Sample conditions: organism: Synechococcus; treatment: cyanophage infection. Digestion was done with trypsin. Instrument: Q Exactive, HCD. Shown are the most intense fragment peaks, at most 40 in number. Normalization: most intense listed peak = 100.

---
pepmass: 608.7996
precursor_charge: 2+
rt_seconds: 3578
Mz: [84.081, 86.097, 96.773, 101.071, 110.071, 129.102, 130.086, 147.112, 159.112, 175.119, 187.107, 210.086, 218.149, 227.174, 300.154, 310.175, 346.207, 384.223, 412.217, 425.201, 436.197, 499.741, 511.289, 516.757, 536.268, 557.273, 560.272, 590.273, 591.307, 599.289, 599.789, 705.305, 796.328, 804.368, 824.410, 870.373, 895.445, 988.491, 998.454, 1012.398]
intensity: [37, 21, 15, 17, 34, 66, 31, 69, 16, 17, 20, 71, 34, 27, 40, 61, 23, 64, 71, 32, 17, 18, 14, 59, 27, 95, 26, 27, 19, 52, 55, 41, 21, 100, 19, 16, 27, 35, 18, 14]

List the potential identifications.
PSHADATYQVK
Probability: 99%

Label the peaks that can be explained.
y1 147.112
y1-H2O 129.102
y9++ 516.757
precursor-H2O++ 599.789
K-NH3 immonium 84.081
H immonium 110.071
y1-NH3 130.086
y8 895.445
y10++ 560.272
y7 824.410
Q immonium 101.071